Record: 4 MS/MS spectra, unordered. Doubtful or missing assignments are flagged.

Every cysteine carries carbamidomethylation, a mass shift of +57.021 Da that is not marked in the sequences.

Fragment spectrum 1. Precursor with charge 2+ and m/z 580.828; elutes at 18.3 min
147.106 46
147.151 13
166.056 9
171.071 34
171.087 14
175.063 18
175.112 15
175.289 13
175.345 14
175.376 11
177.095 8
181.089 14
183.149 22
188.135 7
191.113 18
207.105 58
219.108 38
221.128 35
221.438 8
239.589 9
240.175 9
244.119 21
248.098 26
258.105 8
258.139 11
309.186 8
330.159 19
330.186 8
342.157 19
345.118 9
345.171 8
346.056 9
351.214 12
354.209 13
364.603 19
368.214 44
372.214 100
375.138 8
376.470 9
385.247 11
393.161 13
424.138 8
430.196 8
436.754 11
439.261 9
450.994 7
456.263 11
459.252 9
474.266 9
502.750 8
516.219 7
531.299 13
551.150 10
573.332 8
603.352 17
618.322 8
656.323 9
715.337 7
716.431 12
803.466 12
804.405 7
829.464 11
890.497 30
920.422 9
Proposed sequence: FALSGIVTPGAK
Conf.: 0.90
Other candidates: none close
Formula: C54H89N13O15
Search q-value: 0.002
Order not fixed by the main ion series: F1-A2, S4-T8, P9-K12
Peak annotations:
191.113,a2+
219.108,b2+
258.139,y3-NH3+
354.209,y4-H2O+
372.214,y4+
456.263,y5-NH3+
829.464,y9+

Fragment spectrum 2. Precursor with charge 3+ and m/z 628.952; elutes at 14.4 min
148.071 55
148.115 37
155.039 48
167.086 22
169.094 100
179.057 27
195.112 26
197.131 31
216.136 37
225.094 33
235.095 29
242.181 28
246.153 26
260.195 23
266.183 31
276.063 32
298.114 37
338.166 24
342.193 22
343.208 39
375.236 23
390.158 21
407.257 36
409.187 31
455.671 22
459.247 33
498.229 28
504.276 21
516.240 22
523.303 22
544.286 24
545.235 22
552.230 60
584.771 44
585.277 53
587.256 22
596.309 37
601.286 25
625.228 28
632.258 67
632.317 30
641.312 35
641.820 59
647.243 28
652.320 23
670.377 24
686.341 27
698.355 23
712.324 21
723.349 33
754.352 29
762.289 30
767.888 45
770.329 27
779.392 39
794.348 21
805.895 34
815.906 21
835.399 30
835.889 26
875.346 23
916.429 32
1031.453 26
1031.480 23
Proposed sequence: TNCDLLHDHGEADFLK
Conf.: 0.99
Other candidates: none close
Formula: C80H121N23O28S
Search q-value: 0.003
Order not fixed by the main ion series: T1-L5, D8-H9, G10-D13, L15-K16
Peak annotations:
242.181,y2-H2O+
260.195,y2+
407.257,y3+
504.276,y4-H2O+
516.240,y9++
584.771,y10++
585.277,y10++ M+1
632.317,y11-H2O++
641.312,y11++
779.392,y7+
1031.480,y9+

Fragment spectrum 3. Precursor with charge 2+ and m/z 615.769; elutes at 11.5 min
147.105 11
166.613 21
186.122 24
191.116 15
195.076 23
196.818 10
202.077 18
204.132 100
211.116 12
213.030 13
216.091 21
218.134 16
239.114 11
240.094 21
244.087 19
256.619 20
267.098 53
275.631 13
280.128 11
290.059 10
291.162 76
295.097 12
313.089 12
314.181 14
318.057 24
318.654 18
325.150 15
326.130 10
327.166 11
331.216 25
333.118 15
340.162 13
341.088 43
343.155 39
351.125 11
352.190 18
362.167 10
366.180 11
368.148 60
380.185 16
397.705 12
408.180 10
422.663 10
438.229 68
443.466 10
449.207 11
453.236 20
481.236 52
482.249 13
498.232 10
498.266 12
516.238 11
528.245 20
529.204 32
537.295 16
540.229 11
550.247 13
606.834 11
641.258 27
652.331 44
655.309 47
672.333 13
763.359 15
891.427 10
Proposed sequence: not identified

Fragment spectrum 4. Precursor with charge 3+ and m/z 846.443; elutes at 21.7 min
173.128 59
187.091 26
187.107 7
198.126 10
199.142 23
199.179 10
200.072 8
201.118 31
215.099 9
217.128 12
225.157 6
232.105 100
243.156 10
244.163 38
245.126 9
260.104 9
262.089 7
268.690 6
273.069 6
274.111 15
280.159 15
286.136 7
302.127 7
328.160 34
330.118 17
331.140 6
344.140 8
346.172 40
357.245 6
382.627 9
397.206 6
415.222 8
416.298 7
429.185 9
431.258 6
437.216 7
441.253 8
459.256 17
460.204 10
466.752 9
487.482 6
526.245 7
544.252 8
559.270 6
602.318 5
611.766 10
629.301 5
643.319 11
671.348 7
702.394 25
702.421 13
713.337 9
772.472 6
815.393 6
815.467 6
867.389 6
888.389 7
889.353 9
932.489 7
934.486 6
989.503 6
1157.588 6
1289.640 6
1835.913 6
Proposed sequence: SLIDDVVSEKDLFTCIPFTIPK
Conf.: 0.90
Other candidates: none close
Formula: C116H185N25O36S
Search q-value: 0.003
Order not fixed by the main ion series: S1-L2, I3-D5, V7-I16, P17-T19, P21-K22
Peak annotations:
173.128,a2+
201.118,b2+
244.163,y2+
328.160,int PFT-H2O
344.140,int IDD
346.172,int PFT
357.245,y3+
429.185,int DDVV
459.256,int IPFT
460.204,int SEKD
526.245,b5-H2O+
544.252,b5+
643.319,b6+
702.421,y6+
1835.913,b16+

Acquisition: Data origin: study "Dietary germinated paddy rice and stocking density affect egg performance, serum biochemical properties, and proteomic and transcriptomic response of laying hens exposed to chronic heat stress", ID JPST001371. Sample from Gallus gallus. Laying hens under chronic cyclic heat stress were raised at low or high stocking density and fed diets with 0, 74 or 148 g/kg germinated paddy rice in a 2 × 3 factorial design. Serum was sampled at 0, 7 and 14 weeks and analysed by shotgun proteomics to find proteins responding to density and diet. Proteolytic enzyme: trypsin.